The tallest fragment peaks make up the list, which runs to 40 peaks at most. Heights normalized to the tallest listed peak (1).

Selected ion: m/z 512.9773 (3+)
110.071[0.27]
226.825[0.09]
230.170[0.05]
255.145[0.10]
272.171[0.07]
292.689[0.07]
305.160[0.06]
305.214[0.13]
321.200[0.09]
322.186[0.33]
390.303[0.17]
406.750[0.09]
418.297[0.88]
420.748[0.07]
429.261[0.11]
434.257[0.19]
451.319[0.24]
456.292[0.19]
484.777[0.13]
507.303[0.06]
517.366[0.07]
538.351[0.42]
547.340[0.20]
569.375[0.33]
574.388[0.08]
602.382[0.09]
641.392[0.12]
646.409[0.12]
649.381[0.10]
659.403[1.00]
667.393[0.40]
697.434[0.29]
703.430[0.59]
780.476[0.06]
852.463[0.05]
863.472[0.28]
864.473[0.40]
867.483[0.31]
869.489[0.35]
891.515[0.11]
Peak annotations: b4 703.430 | y5 569.375 | y6 697.434 | immonium H 110.071 | b2 547.340 | b1 434.257 | y4 456.292 | intact tag 305.214 | b6 2+ 484.777 | b3 646.409 | y8 891.515 | y2-NH3 255.145 | y2 272.171 | b5 2+ 420.748 | parent-NH3 3+ 507.303
Likeliest peptide: [TMTpro]-ELVGHQLALPR
ID confidence: 0.99
Share of listed intensity explained: 33% | Bonds covered: 8 of 10 | Measured neutral mass: 1535.910 Da | Order not fixed by the main ion series: A8-L9, P10-R11

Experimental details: Digestion was done with trypsin. Instrument for these spectra: Orbitrap Fusion Lumos.